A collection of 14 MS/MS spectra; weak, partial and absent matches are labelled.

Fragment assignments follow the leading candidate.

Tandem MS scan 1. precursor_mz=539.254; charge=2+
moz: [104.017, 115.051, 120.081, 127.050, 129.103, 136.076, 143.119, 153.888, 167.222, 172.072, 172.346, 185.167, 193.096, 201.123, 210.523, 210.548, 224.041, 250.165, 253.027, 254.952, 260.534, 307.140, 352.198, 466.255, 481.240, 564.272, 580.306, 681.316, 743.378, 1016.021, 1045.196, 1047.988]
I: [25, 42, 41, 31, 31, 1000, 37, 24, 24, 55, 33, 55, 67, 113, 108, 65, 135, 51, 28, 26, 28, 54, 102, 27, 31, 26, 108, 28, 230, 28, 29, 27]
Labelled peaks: 352.198: y2 +YR(+14.02) | 481.240: y3 +E | 580.306: y4 +V | 743.378: y5 +Y | 115.051: b2 +GG | 172.072: b3 +G | 136.076: immonium Y
Possible identities:
- GGGYYVEYR(+14.02) | 0.70
- GGGYYVE(+14.02)YR | 0.20
The site of the modification is ambiguous.
Organism: Bacillus subtilis

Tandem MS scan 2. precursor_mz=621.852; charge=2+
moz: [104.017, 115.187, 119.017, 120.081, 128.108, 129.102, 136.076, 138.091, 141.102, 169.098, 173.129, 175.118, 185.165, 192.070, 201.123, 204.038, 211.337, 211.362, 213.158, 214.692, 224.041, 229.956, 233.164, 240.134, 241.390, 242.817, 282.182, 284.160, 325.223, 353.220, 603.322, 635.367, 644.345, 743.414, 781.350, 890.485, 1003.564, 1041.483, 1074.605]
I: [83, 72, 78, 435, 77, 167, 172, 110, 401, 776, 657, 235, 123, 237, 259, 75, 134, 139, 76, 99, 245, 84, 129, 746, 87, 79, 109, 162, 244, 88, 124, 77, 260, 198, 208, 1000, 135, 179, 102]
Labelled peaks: 644.345: y5 | 743.414: y6 +V | 890.485: y7 +F | 1003.564: y8 +I | 1074.605: y9 +A | 169.098: b2 +AP | 240.134: b3 +A | 353.220: b4 +I | 141.102: a2 | 325.223: a4 | 282.182: int(PAI) | 120.081: immonium F
Possible identities:
- APAIFVVQNNR(+14.02) | 0.35

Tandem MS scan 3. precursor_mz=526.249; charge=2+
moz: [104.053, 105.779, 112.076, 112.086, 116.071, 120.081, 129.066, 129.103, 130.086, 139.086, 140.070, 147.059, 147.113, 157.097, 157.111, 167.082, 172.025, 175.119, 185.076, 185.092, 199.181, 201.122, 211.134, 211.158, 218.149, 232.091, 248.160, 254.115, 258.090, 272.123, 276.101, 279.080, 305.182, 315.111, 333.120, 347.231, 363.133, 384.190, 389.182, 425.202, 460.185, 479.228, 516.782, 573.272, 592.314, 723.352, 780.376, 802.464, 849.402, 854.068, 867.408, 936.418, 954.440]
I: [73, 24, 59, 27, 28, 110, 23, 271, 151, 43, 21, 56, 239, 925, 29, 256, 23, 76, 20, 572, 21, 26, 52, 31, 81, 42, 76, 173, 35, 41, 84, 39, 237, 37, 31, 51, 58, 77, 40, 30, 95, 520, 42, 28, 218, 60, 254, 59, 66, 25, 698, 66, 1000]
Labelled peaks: 147.113: y1 +K | 218.149: y2 +A | 305.182: y3 +S | 479.228: y4 +C[+71.0371] | 592.314: y5 +I | 723.352: y6 +M | 780.376: y7 +G | 867.408: y8 +S | 954.440: y9 +S | 185.092: b2 +PS | 272.123: b3 +S | 460.185: b5 +GM | 573.272: b6 +I | 129.103: y1-H2O | 130.086: y1-NH3 | 201.122: y2-NH3 | 849.402: y8-H2O | 425.202: y8-H2O++ | 936.418: y9-H2O | 167.082: b2-H2O | 254.115: b3-H2O | 157.097: a2 | 232.091: int(SSG) | 258.090: int(SGM-H2O) | 276.101: int(SGM) | 315.111: int(C[+71.0371]SA-H2O) | 333.120: int(C[+71.0371]SA) | 363.133: int(SSGM) | 389.182: int(SGMI) | 104.053: immonium M
Possible identities:
- PSSGMIC[+71.0371]SAK | 0.90
Organism: Bacillus subtilis

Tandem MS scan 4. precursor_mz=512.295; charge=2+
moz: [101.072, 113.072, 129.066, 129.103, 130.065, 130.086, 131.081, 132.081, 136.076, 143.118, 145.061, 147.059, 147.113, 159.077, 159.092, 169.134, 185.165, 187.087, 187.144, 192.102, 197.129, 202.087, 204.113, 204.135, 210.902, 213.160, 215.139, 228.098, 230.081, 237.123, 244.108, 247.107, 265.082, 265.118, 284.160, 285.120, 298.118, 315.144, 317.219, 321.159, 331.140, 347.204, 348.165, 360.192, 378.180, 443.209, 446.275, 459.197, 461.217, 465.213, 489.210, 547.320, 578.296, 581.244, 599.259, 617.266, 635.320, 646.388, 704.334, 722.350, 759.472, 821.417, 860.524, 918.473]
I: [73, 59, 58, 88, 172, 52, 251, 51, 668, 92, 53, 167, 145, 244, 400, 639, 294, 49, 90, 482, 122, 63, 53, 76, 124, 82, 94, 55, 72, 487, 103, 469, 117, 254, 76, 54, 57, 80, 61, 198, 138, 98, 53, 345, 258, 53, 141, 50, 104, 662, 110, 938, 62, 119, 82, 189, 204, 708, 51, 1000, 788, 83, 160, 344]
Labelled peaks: 347.204: y3 +SAR(+14.02) | 446.275: y4 +V | 547.320: y5 +T | 646.388: y6 +V | 759.472: y7 +L | 860.524: y8 +T | 265.118: b2 +YT | 247.107: b2-H2O | 360.192: b3-H2O | 237.123: a2 | 136.076: immonium Y
Possible identities:
- YTLVTVSAR(+14.02) | 0.85
Calculated monoisotopic mass: 1022.5760 Da
Matched intensity: 37%
Cleavages seen: 6 of 8
Organism: Bacillus subtilis
Stretches of unproven order: S7-R9

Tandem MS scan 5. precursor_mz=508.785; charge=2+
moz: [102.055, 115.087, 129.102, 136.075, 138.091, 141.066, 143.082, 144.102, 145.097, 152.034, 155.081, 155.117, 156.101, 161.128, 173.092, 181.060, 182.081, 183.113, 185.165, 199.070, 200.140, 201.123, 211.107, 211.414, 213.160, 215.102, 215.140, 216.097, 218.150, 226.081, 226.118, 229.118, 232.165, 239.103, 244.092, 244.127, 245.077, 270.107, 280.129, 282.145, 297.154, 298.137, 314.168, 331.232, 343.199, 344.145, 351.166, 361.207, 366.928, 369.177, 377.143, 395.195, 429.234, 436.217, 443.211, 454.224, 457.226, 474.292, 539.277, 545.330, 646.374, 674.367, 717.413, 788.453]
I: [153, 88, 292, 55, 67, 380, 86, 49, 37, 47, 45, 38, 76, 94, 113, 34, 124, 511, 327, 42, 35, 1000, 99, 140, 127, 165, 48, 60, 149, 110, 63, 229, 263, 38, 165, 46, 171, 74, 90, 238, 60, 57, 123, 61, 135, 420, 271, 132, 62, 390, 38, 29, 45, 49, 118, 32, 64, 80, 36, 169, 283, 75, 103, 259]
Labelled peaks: 218.150: y2 +AK | 361.207: y3 +E(+14.02) | 474.292: y4 +I | 545.330: y5 +A | 646.374: y6 +T | 717.413: y7 +A | 788.453: y8 +A | 229.118: b2 +EV | 129.102: y1-H2O | 200.140: y2-H2O | 343.199: y3-H2O | 211.107: b2-H2O | 282.145: b3-H2O | 454.224: b5-H2O | 102.055: a1 | 201.123: a2 | 226.118: int(AAT-H2O) | 244.127: int(AAT) | 429.234: int(TAIE(+14.02))
Possible identities:
- EVAATAIE(+14.02)AK | 0.85
Calculated monoisotopic mass: 1015.5550 Da
Matched intensity: 39%
Cleavages seen: 7 of 9
Organism: Bacillus subtilis
Stretches of unproven order: E1-V2, A9-K10

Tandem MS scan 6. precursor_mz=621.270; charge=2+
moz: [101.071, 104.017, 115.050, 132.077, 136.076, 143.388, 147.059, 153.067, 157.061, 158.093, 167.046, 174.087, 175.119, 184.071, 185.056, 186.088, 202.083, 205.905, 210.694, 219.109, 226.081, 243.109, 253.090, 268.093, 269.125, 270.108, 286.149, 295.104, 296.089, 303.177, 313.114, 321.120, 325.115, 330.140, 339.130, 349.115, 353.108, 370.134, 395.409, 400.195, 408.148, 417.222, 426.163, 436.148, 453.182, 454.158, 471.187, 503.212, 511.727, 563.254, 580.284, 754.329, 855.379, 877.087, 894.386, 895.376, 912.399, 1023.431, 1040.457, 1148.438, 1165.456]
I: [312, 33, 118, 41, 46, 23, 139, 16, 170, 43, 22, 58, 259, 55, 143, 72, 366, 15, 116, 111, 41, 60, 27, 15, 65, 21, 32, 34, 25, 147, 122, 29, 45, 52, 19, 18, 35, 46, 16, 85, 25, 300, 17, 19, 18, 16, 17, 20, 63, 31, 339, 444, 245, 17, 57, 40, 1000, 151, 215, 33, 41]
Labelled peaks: 175.119: y1 +R | 303.177: y2 +Q | 417.222: y3 +N | 580.284: y4 +Y | 754.329: y5 +C[+71.0371] | 855.379: y6 +T | 912.399: y7 +G | 1040.457: y8 +Q | 202.083: b2 +SN | 330.140: b3 +Q | 158.093: y1-NH3 | 286.149: y2-NH3 | 400.195: y3-NH3 | 563.254: y4-NH3 | 894.386: y7-H2O | 895.376: y7-NH3 | 1023.431: y8-NH3 | 511.727: y8-H2O++ | 184.071: b2-H2O | 185.056: b2-NH3 | 313.114: b3-NH3 | 370.134: b4-NH3 | 471.187: b5-NH3 | 174.087: a2 | 186.088: int(QG) | 243.109: int(NQ) | 101.071: immonium Q | 136.076: immonium Y
Possible identities:
- SNQGTC[+71.0371]YNQR | 0.90
Organism: Bacillus subtilis

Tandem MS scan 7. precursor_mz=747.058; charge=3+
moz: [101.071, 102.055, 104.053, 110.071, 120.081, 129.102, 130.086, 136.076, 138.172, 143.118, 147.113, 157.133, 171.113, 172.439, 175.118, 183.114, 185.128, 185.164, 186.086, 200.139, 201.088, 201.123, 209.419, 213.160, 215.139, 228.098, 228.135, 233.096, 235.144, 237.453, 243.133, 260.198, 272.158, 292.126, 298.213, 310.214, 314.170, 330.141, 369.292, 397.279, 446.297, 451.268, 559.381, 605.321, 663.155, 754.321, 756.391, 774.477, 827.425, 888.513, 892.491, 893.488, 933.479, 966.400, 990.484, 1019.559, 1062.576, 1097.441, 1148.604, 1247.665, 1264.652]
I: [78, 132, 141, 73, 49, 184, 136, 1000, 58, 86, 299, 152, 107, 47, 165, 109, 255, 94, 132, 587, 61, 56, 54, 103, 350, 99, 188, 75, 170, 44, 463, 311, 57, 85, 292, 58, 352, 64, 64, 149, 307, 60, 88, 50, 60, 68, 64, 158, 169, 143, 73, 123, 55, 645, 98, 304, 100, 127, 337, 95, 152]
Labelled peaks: 147.113: y1 +K | 260.198: y2 +L | 446.297: y4 +SV | 559.381: y5 +I | 774.477: y7 +SQ | 888.513: y8 +N | 1019.559: y9 +M | 1148.604: y10 +E | 1247.665: y11 +V | 243.133: b2 +IE | 314.170: b3 +A | 756.391: b8 | 827.425: b9 +A | 990.484: b10 +Y | 129.102: y1-H2O | 130.086: y1-NH3 | 215.139: a2 | 143.118: int(AV-CO) | 171.113: int(AV) | 183.114: int(VT-H2O) | 185.164: int(VL-CO) | 186.086: int(GQ) | 201.088: int(EA) | 201.123: int(VT) | 213.160: int(VL) | 272.158: int(AVT) | 330.141: int(NSQ) | 101.071: immonium Q | 102.055: immonium E | 104.053: immonium M | 136.076: immonium Y
Possible identities:
- IEAVTGQGAYVEMNSQISVLK picked at isotope +2 | 0.99
Calculated monoisotopic mass: 2236.1409 Da
Matched intensity: 59%
Cleavages seen: 13 of 20
Organism: Bacillus subtilis
Stretches of unproven order: I1-E2, V4-G8, S15-Q16, S18-V19

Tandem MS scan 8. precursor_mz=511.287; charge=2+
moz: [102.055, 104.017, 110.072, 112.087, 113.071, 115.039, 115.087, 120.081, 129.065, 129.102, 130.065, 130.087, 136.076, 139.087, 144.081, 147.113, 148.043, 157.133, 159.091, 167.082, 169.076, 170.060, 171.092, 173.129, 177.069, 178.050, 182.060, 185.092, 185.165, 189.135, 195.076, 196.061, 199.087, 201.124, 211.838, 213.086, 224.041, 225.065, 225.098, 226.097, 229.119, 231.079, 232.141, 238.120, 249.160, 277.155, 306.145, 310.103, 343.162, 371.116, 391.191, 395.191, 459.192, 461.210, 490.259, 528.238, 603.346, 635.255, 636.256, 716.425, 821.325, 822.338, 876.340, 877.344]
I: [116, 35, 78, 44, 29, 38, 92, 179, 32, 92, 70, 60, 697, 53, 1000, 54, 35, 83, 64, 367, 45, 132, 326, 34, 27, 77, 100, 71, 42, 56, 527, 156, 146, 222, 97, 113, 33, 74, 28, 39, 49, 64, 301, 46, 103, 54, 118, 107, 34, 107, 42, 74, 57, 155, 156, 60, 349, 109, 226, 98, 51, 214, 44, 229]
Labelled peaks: 189.135: y1 +R(+14.02) | 391.191: y3 +SD | 490.259: y4 +V | 603.346: y5 +L | 716.425: y6 +I | 306.145: b3 +AAY | 115.087: a2 | 136.076: immonium Y
Possible identities:
- AAYILVSDR(+14.02) | 0.50
- AAYILVSD(+14.02)R | 0.20
The site of the modification is ambiguous.

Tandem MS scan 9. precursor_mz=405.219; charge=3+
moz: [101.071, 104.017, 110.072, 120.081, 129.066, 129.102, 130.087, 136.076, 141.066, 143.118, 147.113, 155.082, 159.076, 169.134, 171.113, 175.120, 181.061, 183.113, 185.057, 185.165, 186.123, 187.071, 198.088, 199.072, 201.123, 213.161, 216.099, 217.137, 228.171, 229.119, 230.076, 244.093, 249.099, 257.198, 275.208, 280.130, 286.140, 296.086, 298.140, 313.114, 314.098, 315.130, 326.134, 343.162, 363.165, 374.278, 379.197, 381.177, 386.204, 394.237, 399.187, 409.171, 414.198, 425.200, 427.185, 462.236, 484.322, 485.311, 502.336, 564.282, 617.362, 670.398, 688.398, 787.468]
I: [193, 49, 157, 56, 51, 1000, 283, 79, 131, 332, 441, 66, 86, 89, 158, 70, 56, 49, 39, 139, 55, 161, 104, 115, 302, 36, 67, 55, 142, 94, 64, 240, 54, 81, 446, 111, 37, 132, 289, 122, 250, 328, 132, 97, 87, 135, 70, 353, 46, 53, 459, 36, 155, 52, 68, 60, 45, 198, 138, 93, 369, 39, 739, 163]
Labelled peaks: 147.113: y1 +K | 275.208: y2 +K | 374.278: y3 +V | 502.336: y4 +Q | 617.362: y5 +D | 688.398: y6 +A | 787.468: y7 +V | 394.237: y7++ | 199.072: b2 +TN(-17.03) | 314.098: b3 +D | 427.185: b4 +L | 129.102: y1-H2O | 130.087: y1-NH3 | 257.198: y2-H2O | 484.322: y4-H2O | 485.311: y4-NH3 | 181.061: b2-H2O | 296.086: b3-H2O | 409.171: b4-H2O | 399.187: a4 | 286.140: int(VAD) | 315.130: int(ADQ) | 326.134: int(N(-17.03)DL) | 343.162: int(DQV) | 414.198: int(VADQ) | 101.071: immonium Q
Possible identities:
- TN(-17.03)DLVADQVKK | 0.65

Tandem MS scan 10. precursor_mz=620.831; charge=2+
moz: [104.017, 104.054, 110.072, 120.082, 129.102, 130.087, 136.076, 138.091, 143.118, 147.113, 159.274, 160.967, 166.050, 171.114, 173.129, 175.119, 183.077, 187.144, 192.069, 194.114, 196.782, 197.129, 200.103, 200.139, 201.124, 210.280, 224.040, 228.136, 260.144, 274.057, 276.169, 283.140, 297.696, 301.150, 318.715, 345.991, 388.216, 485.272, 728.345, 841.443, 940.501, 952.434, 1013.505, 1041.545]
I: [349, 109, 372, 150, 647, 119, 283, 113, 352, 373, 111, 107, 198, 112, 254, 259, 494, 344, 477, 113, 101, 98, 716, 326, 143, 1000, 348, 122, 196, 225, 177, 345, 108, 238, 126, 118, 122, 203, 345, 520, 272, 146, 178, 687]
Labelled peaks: 147.113: y1 +K | 485.272: y5 | 728.345: y7 +NE | 841.443: y8 +I | 940.501: y9 +V | 1041.545: y10 +T | 200.103: b2 +AQ | 301.150: b3 +T | 129.102: y1-H2O | 130.087: y1-NH3 | 183.077: b2-NH3 | 283.140: b3-H2O
Possible identities:
- AQTVINEAN(-17.03)GLK | 0.65

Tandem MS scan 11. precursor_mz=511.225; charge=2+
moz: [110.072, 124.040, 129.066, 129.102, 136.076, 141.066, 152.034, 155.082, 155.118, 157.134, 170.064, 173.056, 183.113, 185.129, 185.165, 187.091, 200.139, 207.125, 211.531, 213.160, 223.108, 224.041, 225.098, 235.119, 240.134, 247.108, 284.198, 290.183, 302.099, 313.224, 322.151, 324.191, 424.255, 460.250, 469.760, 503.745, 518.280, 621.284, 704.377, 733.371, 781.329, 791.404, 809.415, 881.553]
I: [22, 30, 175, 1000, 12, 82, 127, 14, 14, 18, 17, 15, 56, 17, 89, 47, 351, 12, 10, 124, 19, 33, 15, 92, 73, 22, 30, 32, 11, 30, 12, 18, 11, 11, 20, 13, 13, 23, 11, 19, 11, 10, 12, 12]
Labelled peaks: 290.183: y2 +TR(+14.02) | 621.284: y5 +TDD | 173.056: b2 +DG | 302.099: b3 +E
Possible identities:
- DGEVTDDTR(+14.02) | 0.20
- DGEVTD(+14.02)DTR | 0.05
- DGEVTDD(+14.02)TR | 0.05
The site of the modification is ambiguous.

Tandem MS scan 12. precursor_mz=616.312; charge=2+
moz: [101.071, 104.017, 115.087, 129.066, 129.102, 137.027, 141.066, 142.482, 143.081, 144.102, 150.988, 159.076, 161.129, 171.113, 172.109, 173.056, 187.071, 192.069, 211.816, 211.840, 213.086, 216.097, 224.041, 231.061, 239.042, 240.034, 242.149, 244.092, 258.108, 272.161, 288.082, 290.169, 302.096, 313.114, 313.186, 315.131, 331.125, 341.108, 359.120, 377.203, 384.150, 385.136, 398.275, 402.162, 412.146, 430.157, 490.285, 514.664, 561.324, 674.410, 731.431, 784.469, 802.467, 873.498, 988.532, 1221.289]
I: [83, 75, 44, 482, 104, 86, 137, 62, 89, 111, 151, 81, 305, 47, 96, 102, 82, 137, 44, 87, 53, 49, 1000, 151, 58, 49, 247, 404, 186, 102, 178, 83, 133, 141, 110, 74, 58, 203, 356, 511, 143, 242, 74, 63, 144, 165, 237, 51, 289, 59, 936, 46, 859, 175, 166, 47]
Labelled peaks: 290.169: y2 +E(+14.02)K | 377.203: y3 +S | 490.285: y4 +I | 561.324: y5 +A | 674.410: y6 +L | 731.431: y7 +G | 802.467: y8 +A | 873.498: y9 +A | 988.532: y10 +D | 129.066: b2 +AG | 244.092: b3 +D | 359.120: b4 +D | 430.157: b5 +A | 129.102: y1-H2O | 272.161: y2-H2O | 341.108: b4-H2O | 412.146: b5-H2O | 101.071: a2 | 216.097: a3 | 331.125: a4 | 402.162: a5 | 115.087: int(AA-CO) | 143.081: int(AA) | 159.076: int(DA-CO) | 171.113: int(GL) | 173.056: int(GD) | 187.071: int(DA) | 231.061: int(DD) | 242.149: int(AGL) | 258.108: int(DAA) | 288.082: int(GDD) | 302.096: int(DDA) | 313.186: int(AAGL) | 315.131: int(DAAG)
Possible identities:
- AGDDAAGLAISE(+14.02)K | 0.75
- AGDDAAGLAISEK(+14.02) | 0.15
The site of the modification is ambiguous.
Organism: Bacillus subtilis

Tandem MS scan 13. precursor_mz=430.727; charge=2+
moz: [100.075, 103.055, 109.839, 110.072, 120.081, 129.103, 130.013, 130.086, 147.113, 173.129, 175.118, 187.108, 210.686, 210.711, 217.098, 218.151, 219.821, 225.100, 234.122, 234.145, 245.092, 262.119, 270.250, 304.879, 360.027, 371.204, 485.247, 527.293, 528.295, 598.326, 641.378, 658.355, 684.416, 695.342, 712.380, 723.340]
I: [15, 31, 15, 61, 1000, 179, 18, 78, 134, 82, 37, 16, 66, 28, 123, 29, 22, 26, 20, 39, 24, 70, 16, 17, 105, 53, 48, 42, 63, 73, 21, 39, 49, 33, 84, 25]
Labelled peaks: 147.113: y1 +K | 234.145: y2 +S | 371.204: y3 +H | 485.247: y4 +N | 712.380: y6 +NL | 262.119: b2 +FN | 129.103: y1-H2O | 130.086: y1-NH3 | 245.092: b2-NH3 | 234.122: a2 | 225.100: int(HS) | 110.072: immonium H | 120.081: immonium F
Possible identities:
- FNLNHSK picked at isotope +1 | 0.99
Calculated monoisotopic mass: 858.4348 Da
Matched intensity: 65%
Cleavages seen: 6 of 6
Organism: Bacillus subtilis
Stretches of unproven order: none

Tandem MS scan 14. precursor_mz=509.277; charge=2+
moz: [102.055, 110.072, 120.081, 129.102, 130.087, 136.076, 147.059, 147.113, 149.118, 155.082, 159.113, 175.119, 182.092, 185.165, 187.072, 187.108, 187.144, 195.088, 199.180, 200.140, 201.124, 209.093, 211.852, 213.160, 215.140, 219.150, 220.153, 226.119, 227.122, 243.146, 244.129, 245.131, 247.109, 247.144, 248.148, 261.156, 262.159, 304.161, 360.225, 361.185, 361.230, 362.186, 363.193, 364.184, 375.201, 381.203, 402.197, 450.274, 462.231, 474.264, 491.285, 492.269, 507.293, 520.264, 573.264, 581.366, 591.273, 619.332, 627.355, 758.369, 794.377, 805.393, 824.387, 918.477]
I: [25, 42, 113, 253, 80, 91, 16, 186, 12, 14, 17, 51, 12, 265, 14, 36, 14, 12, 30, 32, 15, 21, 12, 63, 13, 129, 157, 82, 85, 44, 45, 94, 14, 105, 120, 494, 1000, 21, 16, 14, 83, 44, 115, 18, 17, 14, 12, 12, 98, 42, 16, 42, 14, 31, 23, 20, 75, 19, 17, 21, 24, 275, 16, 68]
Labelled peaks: 147.113: y1 +K | 520.264: y4 +TE(+14.02)E | 619.332: y5 +V | 805.393: y7 +GE | 918.477: y8 +L | 213.160: b2 +VL | 129.102: y1-H2O | 130.087: y1-NH3 | 185.165: a2 | 102.055: immonium E
Possible identities:
- VLGEVTE(+14.02)EK | 0.45
- VLGEVTEE(+14.02)K | 0.45
The site of the modification is ambiguous.
Organism: Bacillus subtilis

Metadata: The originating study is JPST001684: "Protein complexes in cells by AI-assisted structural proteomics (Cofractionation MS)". Derived from Bacillus subtilis subsp. subtilis str. 168. Protease: trypsin. Measurements were performed with Q Exactive as the instrument.